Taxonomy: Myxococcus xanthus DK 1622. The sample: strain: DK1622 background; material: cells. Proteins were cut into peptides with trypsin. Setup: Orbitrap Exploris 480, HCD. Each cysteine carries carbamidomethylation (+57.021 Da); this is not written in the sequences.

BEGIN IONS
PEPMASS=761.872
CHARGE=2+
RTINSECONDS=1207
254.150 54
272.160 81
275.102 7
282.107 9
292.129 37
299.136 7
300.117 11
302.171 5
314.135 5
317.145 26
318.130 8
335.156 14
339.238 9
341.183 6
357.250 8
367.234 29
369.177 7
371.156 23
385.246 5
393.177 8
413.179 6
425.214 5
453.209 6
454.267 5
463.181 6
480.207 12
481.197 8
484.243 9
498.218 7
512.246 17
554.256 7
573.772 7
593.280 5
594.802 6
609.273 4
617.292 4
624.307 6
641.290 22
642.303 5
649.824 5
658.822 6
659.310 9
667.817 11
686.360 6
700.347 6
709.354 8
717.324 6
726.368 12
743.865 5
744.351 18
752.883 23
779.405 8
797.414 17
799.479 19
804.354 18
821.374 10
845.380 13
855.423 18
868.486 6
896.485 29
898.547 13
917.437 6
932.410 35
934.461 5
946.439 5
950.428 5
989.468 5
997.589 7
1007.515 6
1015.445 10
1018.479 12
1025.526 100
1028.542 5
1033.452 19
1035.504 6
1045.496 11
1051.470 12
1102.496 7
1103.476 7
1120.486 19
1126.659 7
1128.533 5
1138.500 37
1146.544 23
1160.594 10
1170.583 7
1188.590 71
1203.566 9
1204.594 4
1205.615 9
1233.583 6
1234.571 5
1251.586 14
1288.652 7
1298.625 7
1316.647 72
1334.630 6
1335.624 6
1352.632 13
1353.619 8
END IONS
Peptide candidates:
1. GITISTSHVEYQTS (very high, 99%)
Mods: none
Share of listed intensity explained: 64%
Observed mass: 1521.729 Da
Peptide ends: one end was not made by the enzyme
Order not fixed by the main ion series: G1-I2, S7-H8
Ions assigned: 254.150 b3-H2O, 272.160 b3, 292.129 int(YQ), 302.171 int(TIS), 317.145 y3-H2O, 318.130 y3-NH3, 335.156 y3, 357.250 a4, 367.234 b4-H2O, 385.246 b4, 393.177 int(YQT), 413.179 int(STSH), 425.214 int(TSHV), 453.209 int(SHVE), 454.267 b5-H2O, 480.207 y4-H2O, 481.197 y4-NH3, 498.218 y4, 594.802 b11++, 617.292 y11-H2O++, 649.824 b12-H2O++, 658.822 b12++, 667.817 y12-H2O++, 700.347 b13-H2O++, 709.354 b13++, 779.405 b8-H2O, 797.414 b8, 845.380 y7-H2O, 868.486 a9, 896.485 b9, 932.410 y8-H2O, 950.428 y8, 1007.515 b10-H2O, 1025.526 b10, 1033.452 y9-H2O, 1051.470 y9, 1120.486 y10-H2O, 1138.500 y10, 1160.594 a11, 1170.583 b11-H2O, 1188.590 b11, 1233.583 y11-H2O, 1251.586 y11, 1288.652 a12, 1316.647 b12, 1334.630 y12-H2O, 1335.624 y12-H2O isotope, 1352.632 y12